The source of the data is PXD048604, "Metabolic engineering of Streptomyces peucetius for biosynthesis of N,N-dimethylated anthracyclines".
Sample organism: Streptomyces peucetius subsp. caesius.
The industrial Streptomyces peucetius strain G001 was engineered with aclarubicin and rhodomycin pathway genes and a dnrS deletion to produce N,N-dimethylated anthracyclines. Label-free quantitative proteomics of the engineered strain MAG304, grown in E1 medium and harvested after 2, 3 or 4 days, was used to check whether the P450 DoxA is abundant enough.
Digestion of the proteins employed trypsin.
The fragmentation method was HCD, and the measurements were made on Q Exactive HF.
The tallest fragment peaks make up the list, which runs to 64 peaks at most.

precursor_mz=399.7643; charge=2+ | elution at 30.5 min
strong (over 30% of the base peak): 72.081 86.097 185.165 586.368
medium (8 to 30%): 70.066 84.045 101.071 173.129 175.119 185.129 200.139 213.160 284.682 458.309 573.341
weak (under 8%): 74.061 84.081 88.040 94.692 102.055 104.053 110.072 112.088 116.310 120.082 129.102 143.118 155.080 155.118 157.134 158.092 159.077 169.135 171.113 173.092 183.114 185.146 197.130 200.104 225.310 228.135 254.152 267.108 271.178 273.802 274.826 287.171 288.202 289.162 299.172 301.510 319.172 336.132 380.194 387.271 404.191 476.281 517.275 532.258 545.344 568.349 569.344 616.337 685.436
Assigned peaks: 175.119 is y1, 288.202 is y2, 387.271 is y3, 458.309 is y4, 586.368 is y5, 685.436 is y6, 213.160 is b2, 158.092 is y1-NH3, 271.178 is y2-NH3, 569.344 is y5-NH3, 185.165 is a2, 143.118 is internal-AV-CO, 171.113 is internal-AV, 200.104 is internal-QA, 200.139 is internal-VQ-CO, 228.135 is internal-VQ, 299.172 is internal-VQA, 72.081 is immonium V, 84.045 is immonium Q-NH3, 86.097 is immonium L/I, 101.071 is immonium Q, 112.088 is immonium R-NH3
Peptide call: LVQAVIR (very strong, 99%)
Modified residues: none
Intensity explained: 69%
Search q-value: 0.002
Measured neutral mass: 797.514 Da